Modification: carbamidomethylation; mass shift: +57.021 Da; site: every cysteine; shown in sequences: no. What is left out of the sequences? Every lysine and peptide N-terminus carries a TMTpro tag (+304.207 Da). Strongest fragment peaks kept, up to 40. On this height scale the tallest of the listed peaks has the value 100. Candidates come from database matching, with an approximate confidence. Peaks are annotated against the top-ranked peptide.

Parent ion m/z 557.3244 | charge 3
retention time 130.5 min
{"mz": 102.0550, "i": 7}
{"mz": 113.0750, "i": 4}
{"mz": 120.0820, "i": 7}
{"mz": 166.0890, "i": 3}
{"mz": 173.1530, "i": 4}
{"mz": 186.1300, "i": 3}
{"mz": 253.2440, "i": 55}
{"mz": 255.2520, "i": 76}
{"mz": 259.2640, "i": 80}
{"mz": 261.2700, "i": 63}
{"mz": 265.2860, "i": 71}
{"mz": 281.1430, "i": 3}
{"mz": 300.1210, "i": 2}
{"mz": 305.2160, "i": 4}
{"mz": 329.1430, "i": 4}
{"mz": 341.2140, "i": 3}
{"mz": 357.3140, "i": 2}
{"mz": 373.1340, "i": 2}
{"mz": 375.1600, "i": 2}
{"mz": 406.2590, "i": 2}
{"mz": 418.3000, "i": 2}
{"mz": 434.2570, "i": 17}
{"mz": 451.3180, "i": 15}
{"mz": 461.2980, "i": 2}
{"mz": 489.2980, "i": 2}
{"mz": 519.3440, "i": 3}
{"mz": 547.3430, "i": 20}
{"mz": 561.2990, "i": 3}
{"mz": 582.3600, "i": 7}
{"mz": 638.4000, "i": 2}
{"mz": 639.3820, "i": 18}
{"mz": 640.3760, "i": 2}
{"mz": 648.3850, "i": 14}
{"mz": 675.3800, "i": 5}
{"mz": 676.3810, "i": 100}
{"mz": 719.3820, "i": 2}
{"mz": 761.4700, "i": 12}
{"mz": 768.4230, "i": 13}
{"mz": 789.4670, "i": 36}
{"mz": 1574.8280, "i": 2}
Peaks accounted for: y1 (451.3180), y2 (582.3600), y3 (639.3820), y4 (768.4230), b1 (434.2570), b2 (547.3430), b3 (676.3810), b4 (789.4670), a1 (406.2590), a2 (519.3440), a3 (648.3850), a4 (761.4700), immonium E (102.0550), whole tag (305.2160)
Likeliest peptide: ELEIIEGMK
Match confidence: high, 99%
Other contenders: -
Elemental formula: C62[13C]14H130N12[15N]4O22S
Matched intensity: 40%
Cleavages seen: 8 of 8
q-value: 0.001
Measured neutral mass: 1668.951 Da
Cleavage: one end was not made by the enzyme

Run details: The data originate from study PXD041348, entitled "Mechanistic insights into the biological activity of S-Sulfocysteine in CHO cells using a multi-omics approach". The specimen is from Cricetulus griseus. Recorded for this sample: run type: fraction series; strain: CHO-K1 GS; material: cells; extract: tryptic peptides, high pH reversed-phase fraction; fraction: fraction 2. Proteolysis was carried out with trypsin. The mass spectrometer used for acquisition was timsTOF Pro.